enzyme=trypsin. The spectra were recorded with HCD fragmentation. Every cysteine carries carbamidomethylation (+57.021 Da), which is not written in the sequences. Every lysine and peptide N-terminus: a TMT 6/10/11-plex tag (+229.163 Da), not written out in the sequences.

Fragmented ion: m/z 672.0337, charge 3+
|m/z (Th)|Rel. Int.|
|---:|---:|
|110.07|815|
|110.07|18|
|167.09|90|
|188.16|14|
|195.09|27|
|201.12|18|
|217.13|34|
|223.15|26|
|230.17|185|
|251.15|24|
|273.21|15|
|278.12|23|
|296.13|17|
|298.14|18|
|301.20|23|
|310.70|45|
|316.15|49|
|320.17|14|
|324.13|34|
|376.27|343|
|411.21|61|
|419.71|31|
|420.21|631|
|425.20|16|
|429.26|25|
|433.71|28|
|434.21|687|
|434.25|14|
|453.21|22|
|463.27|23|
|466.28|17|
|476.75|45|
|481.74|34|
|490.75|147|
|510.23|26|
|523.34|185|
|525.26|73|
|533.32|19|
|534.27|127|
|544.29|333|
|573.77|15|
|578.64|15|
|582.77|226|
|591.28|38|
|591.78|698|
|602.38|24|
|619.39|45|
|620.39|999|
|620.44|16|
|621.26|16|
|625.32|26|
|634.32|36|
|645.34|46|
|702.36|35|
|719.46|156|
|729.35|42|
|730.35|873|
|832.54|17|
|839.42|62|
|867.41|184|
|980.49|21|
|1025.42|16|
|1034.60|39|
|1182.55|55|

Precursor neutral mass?
2013.079 Da, from (m/z − 1.00728) × 3.

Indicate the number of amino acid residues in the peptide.
14 residues.

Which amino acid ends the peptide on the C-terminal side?
Lysine, symbol K.

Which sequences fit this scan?
1) AQDEGHLSDIVPFK - 99%

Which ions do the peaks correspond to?
376.27 y1, 523.34 y2, 620.39 y3, 310.70 y3^2+, 719.46 y4, 832.54 y5, 1034.60 y7, 301.20 b1, 429.26 b2, 544.29 b3, 730.35 b5, 867.41 b6, 434.21 b6^2+, 980.49 b7, 490.75 b7^2+, 534.27 b8^2+, 1182.55 b9, 591.78 b9^2+, 602.38 y3-H2O, 425.20 b6-H2O^2+, 481.74 b7-H2O^2+, 525.26 b8-H2O^2+, 582.77 b9-H2O^2+, 273.21 a1, 702.36 a5, 839.42 a6, 167.09 internal GH-CO, 195.09 internal GH, 201.12 internal LS, 223.15 internal HL-CO, 251.15 internal HL, 298.14 internal LSD-H2O, 316.15 internal LSD, 324.13 internal EGH, 453.21 internal HLSD, 110.07 H immonium, 230.17 cleaved tag

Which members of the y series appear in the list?
y1, y2, y3, y4, y5 and y7.

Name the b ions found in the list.
b1, b2, b3, b5, b6, b7, b8 and b9.

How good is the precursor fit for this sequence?
The expected m/z is 672.0385, making the error -7.1 ppm.

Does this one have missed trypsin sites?
There are none.